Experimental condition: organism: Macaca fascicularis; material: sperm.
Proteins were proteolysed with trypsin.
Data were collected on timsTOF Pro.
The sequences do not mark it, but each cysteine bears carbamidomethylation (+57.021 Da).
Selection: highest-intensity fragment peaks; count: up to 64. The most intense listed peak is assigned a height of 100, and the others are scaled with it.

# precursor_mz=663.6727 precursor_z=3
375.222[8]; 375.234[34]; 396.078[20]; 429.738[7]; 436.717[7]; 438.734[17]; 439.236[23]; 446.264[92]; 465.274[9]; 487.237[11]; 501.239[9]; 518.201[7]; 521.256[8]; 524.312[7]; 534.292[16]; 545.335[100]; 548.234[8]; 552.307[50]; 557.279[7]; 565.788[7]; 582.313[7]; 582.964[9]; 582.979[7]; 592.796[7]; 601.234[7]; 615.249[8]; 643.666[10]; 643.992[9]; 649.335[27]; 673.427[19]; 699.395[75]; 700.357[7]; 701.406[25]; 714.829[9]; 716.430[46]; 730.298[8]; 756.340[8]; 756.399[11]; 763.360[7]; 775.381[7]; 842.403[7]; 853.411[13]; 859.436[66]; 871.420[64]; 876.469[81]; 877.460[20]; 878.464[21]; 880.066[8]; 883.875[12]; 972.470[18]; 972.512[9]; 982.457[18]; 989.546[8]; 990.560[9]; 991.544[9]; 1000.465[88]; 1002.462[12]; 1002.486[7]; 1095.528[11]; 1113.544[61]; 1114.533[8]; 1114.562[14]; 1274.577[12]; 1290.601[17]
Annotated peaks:
  375.234 y3
  429.738 y7-18(2+)
  438.734 y7(2+)
  446.264 y4
  465.274 internal LHTL
  524.312 a5
  534.292 b5-18
  545.335 y5
  552.307 b5
  557.279 b10(2+)
  716.430 y6
  756.399 b7
  763.360 b13-18(2+)
  842.403 b15-18(2+)
  853.411 b8-18
  859.436 y7-17
  871.420 b8
  876.469 y7
  972.470 a9
  972.512 y8-17
  982.457 b9-18
  989.546 y8
  1000.465 b9
  1095.528 b10-18
  1113.544 b10
ID: SLHTLFGDELCK[Carbamyl]VASLR
Confidence in the match: good
Modifications: carbamylation on K12; Chemical formula: C86H141N25O27S; Precursor mass error: -9.4 ppm; Share of listed intensity explained: 62%; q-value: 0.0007; Residues whose order the peaks leave open: S1-L5, F6-G7, S15-R17